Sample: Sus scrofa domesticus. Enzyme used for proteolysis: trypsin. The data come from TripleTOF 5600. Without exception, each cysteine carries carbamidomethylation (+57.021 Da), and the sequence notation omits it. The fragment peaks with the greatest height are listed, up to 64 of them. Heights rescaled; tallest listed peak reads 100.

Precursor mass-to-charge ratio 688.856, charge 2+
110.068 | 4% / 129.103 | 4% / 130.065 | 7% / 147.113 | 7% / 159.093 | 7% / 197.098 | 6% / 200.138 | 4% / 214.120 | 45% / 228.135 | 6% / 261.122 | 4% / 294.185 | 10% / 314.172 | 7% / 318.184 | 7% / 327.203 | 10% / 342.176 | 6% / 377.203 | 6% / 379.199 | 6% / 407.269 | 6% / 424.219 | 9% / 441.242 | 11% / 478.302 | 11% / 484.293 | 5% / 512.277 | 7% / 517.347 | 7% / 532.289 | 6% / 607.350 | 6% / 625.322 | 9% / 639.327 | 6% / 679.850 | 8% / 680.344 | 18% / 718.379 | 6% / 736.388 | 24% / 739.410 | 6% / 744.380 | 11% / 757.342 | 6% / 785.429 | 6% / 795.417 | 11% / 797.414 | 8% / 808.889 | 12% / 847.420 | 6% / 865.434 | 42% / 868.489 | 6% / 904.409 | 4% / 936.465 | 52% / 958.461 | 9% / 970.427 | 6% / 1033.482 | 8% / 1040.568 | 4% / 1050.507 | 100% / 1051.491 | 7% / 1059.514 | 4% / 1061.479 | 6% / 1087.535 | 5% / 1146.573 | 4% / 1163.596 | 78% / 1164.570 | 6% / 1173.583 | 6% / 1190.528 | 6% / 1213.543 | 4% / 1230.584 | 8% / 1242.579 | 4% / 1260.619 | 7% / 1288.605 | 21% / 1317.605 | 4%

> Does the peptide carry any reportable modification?
No modification to report.

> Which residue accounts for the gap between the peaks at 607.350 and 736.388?
Subtraction gives 129.038, which matches the residue mass of glutamate (E) (129.043).

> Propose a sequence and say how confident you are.
* VNLNAEEEALFK 99%

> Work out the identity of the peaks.
1050.51 → y(9)
1163.60 → y(10)
936.47 → y(8)
214.12 → b(2)
865.43 → y(7)
736.39 → y(6)
680.34 → prec-NH3^2+
478.30 → y(4)
441.24 → b(4)
294.19 → y(2)
327.20 → b(3)
424.22 → b(4)-NH3
679.85 → prec-H2O^2+
1230.58 → b(11)
1033.48 → y(9)-NH3
512.28 → b(5)
147.11 → y(1)
314.17 → int. EAL
1260.62 → y(11)-NH3
607.35 → y(5)
228.14 → int. NL
342.18 → int. NLN
407.27 → y(3)
639.33 → y(11)^2+
718.38 → y(6)-H2O
847.42 → y(7)-H2O
129.10 → y(1)-H2O
200.14 → int. NL-CO
1146.57 → y(10)-NH3

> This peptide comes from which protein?
L-lactate dehydrogenase C chain (LDHC, Q9TSX5), residues 306 to 317.

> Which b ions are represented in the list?
b2, b3, b4, b5 and b11.

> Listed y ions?
y1, y2, y3, y4, y5, y6, y7, y8, y9, y10 and y11.